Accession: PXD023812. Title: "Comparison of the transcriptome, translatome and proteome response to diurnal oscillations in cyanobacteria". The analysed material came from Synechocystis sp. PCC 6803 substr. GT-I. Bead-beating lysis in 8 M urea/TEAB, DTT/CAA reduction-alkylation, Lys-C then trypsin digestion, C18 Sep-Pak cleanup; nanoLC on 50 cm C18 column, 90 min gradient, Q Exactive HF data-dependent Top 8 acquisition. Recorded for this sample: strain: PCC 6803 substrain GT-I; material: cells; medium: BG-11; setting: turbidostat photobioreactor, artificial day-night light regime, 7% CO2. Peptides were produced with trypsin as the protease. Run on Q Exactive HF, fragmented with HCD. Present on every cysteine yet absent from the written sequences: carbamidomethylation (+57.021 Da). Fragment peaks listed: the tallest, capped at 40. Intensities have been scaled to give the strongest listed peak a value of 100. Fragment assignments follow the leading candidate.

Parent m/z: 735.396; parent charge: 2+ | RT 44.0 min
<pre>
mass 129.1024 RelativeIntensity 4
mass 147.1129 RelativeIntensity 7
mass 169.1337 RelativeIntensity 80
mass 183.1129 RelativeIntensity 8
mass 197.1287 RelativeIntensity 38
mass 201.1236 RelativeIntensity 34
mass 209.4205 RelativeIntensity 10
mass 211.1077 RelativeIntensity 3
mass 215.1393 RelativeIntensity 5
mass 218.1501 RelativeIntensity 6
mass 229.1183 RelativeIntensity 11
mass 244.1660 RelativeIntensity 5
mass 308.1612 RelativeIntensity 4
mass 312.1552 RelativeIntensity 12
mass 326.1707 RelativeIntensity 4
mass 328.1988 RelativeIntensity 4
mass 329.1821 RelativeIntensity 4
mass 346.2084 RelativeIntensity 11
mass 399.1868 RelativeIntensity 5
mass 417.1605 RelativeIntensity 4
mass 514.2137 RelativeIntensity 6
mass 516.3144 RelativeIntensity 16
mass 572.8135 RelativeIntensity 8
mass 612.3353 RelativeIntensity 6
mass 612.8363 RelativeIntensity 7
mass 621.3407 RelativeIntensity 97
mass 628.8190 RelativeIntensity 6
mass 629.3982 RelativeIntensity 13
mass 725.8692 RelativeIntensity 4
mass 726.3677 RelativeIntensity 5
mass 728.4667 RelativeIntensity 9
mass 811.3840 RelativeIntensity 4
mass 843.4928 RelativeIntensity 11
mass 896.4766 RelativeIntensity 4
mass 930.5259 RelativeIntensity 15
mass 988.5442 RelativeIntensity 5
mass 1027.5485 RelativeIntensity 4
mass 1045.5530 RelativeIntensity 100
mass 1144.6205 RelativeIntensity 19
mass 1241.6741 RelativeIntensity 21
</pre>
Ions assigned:
- y1 +K, 147.11
- y2 +A, 218.15
- y3 +Q, 346.21
- y5 +GI, 516.31
- y6 +L, 629.40
- y7 +V, 728.47
- y8 +D, 843.49
- y9 +S, 930.53
- y10 +N[Deamidated], 1045.55
- y11 +V, 1144.62
- y11^2, 572.81
- y12 +P, 1241.67
- y12^2, 621.34
- b2 +EV, 229.12
- b3 +P, 326.17
- y1-18, 129.10
- y3-18, 328.20
- y3-17, 329.18
- y10-18, 1027.55
- y12-18^2, 612.34
- b2-18, 211.11
- b3-18, 308.16
- a2, 201.12
- internal-VP-28, 169.13
- internal-VP, 197.13
- internal-PVN[Deamidated], 312.16
- internal-PVN[Deamidated]S, 399.19
- internal-VN[Deamidated]SD, 417.16
- internal-PVN[Deamidated]SD, 514.21
- y12-18^2 13C, 612.84
Suggested sequence: EVPVN[Deamidated]SDVLGIQAK
Confidence: 0.99
Share of listed intensity explained: 91% | Bonds covered: 11 of 13 | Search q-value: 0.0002 | Protein match: Ferredoxin-dependent glutamate synthase 2 (gltS, P55038) | Position in protein: 145-158 | Order taken from the database: E1-V2, G10-I11